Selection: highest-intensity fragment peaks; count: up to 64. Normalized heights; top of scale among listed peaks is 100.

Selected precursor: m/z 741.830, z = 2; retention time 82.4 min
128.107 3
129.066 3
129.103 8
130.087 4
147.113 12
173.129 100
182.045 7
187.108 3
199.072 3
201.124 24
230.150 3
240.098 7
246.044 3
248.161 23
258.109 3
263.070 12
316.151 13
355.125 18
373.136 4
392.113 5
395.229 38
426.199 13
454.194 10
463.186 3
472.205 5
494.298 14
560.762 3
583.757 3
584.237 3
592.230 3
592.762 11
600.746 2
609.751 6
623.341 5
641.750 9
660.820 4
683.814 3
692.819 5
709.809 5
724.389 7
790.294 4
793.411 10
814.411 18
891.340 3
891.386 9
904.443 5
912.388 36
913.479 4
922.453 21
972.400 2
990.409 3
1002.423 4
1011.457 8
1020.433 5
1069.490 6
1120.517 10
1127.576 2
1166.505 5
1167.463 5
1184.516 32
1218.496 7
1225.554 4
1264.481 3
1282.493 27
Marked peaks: 129.103 y1-H2O, 130.087 y1-NH3, 147.113 y1, 240.098 b2-H2O, 258.109 b2, 355.125 b3-H2O, 373.136 b3, 454.194 b4-H2O, 472.205 b4, 814.411 y7-H3PO4, 912.388 y7, 913.479 y8-H3PO4, 1011.457 y8, 1127.576 y10-H3PO4, 1225.554 y10
Plausible peptides: {"EQDVVPFQES(+79.97)PK": "probable, 90%"}
Modifications: phosphorylation on S10; Theoretical neutral mass: 1481.6439 Da; Intensity explained: 22%; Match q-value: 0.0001; Protein: SH3 and multiple ankyrin repeat domains protein 1 (SHANK1, Q9Y566); Organism: Homo sapiens; Residues the ladder does not order: E1-Q2, P6-P11

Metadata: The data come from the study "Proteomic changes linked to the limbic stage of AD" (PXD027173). Sampled organism(s): Homo sapiens. Recorded for this sample: material: brain tissue, hippocampal formation; clinical group: Alzheimer's disease (Braak stage III-IV); extract: Fe(III)-IMAC phosphopeptide enrichment. Enzymatic digestion was performed using trypsin. Spectra were acquired by HCD fragmentation; the instrument was Q Exactive HF.